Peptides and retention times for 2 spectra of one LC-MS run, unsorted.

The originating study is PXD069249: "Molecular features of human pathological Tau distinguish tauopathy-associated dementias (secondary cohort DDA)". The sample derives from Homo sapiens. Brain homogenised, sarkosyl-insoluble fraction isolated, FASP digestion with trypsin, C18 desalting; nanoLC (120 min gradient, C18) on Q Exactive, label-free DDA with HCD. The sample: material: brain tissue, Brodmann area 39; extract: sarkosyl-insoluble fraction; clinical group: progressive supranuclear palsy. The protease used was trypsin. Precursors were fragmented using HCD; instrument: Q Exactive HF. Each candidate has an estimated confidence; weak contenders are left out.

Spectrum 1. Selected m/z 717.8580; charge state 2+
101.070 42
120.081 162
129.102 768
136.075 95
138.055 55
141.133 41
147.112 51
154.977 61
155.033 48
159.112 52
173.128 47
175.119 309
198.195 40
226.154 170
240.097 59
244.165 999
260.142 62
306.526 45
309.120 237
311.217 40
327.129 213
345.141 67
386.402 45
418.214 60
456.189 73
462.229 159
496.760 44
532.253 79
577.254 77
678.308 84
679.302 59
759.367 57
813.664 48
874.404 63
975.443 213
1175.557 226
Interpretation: KMTVTDQVNC(+71.04)PK
Confidence: high, 90%
Alternatives: none
Identified fragments: 244.165 (y2) | 129.102 (y1-H2O) | 1175.557 (y10) | 327.129 (internal-TDQ-H2O) | 975.443 (y8) | 226.154 (y2-H2O) | 532.253 (y4) | 345.141 (internal-TDQ) | 874.404 (y7) | 260.142 (b2) | 418.214 (y3) | 147.112 (y1) | 101.070 (imm Q)
RT (min): 26.8

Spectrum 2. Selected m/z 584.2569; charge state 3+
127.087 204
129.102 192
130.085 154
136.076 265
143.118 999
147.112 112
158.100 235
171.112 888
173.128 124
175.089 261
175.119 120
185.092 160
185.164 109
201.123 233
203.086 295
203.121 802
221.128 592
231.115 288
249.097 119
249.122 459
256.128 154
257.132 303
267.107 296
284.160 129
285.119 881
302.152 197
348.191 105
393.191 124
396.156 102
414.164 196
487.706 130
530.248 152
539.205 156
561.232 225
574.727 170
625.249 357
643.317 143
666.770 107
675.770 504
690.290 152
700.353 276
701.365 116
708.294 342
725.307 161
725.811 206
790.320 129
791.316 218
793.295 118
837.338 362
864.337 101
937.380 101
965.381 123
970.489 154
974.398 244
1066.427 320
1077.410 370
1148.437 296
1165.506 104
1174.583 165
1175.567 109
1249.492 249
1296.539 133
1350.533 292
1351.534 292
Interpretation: VAMVTTACHEFFEHE
Confidence: very high, 99%
Alternatives: none
Identified fragments: 143.118 (a2) | 171.112 (b2) | 285.119 (y2) | 203.121 (internal-MV-CO) | 675.770 (y11²⁺) | 1077.410 (y8) | 837.338 (y6) | 625.249 (y10²⁺) | 708.294 (y5) | 1148.437 (y9) | 267.107 (y2-H2O) | 203.086 (internal-AM) | 1351.534 (y11 M+1) | 1350.533 (y11) | 231.115 (internal-MV) | 175.089 (internal-AM-CO) | 1249.492 (y10) | 974.398 (y7) | 201.123 (internal-VT) | 561.232 (y4) | 725.811 (y12²⁺ M+1) | 302.152 (b3) | 414.164 (y3) | 574.727 (y9²⁺) | 725.307 (y12²⁺) | 539.205 (y8²⁺) | 690.290 (y5-H2O) | 487.706 (y7²⁺) | 173.128 (internal-VT-CO) | 666.770 (y11-H2O²⁺) | 396.156 (y3-H2O)
RT (min): 101.5